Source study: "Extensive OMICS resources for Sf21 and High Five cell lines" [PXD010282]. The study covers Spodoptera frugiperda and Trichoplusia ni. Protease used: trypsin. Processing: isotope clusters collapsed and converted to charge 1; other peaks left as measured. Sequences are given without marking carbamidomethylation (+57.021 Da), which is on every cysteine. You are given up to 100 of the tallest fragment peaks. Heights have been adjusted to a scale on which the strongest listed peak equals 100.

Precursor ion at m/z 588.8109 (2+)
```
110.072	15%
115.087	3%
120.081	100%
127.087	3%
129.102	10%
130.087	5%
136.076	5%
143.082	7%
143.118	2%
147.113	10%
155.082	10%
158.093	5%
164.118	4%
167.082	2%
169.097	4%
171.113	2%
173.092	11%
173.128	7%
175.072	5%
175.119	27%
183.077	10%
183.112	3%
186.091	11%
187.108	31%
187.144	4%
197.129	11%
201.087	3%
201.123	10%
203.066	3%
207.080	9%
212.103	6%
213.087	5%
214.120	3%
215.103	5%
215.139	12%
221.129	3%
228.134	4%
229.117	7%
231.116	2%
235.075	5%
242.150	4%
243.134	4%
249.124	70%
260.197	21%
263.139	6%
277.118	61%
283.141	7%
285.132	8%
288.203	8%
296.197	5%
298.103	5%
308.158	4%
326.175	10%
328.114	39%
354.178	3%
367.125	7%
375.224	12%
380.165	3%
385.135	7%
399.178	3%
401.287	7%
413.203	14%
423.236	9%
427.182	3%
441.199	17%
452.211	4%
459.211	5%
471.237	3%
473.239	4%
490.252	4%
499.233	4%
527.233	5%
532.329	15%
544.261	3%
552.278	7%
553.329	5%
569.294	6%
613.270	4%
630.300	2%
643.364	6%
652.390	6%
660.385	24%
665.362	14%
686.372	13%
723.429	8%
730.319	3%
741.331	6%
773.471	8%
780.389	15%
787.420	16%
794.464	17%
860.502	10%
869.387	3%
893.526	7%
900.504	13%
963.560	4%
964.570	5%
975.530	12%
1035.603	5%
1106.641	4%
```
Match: FEITVPDDLK
Reliability: firm
Modified residues: none
Molecular formula: C54H85N11O18
Matched intensity: 42%
Bond coverage: 7 of 9
Observed mass: 1175.607 Da
Residues whose order the peaks leave open: F1-E2, V5-P6
Peaks accounted for:
ion	m/z
immonium F	120.081
a2+	249.124
b2+	277.118
internal PDD	328.114
y2+	260.197
internal PDDL	441.199
y7+	787.420
internal TVPD	413.203
y6+	686.372
y8+	900.504
y3+	375.224
y1-H2O+	129.102
y1+	147.113
y5-H2O+	569.294
y1-NH3+	130.087
b4-H2O+	473.239
y4+	490.252
internal VPDD	427.182